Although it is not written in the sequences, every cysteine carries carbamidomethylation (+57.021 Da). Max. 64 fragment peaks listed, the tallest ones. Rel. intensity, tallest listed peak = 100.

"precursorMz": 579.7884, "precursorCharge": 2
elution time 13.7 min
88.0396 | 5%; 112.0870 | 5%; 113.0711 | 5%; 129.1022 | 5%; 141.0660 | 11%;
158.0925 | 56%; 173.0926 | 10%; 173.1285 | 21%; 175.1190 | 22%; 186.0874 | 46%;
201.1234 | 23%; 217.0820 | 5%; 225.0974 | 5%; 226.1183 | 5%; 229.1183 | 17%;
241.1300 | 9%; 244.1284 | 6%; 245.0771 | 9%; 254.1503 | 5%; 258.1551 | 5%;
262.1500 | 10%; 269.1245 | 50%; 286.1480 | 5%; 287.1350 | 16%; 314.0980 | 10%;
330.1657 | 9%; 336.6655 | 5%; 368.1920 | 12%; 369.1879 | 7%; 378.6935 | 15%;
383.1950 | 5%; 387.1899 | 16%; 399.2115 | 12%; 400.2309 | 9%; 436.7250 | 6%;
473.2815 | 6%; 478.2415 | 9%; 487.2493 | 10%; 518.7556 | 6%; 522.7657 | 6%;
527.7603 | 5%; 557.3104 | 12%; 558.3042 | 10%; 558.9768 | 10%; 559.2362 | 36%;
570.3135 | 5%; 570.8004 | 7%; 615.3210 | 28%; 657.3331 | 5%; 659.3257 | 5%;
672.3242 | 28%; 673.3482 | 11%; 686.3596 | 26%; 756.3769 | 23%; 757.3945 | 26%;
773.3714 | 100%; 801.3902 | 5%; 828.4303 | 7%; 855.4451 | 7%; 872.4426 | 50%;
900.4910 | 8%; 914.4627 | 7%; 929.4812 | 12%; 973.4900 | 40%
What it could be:
1. NATVTICHSR (secure, 99%)
Molecular formula: C46H79N17O16S | Share of listed intensity explained: 61% | Bonds covered: 9 of 9 | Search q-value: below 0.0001 | Source protein: Bifunctional protein FolD 2 (folD2, Q0RI14) | Organism: Frankia alni | Order not fixed by the main ion series: none
Peak assignments:
m/z 773.3714: y6
m/z 158.0925: a2
m/z 872.4426: y7
m/z 269.1245: b3-H2O
m/z 186.0874: b2
m/z 973.4900: y8
m/z 559.2362: y4
m/z 672.3242: y5
m/z 201.1234: int(TV)
m/z 175.1190: y1
m/z 173.1285: int(TV-CO)
m/z 387.1899: y6^2+
m/z 287.1350: b3
m/z 399.2115: y3
m/z 368.1920: b4-H2O
m/z 487.2493: b5
m/z 173.0926: int(AT)
m/z 262.1500: y2
m/z 478.2415: y8-H2O^2+
m/z 522.7657: y9^2+
m/z 436.7250: y7^2+
m/z 225.0974: int(HS)
m/z 112.0870: immonium R-NH3
m/z 336.6655: y5^2+

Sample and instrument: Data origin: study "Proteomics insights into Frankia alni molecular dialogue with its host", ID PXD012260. The specimen is from Frankia alni ACN14a. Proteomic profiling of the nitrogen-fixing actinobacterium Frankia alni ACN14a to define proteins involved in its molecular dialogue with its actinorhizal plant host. Experimental condition: strain: ACN14a. The digesting enzyme was trypsin. Note that the instrument was Q Exactive.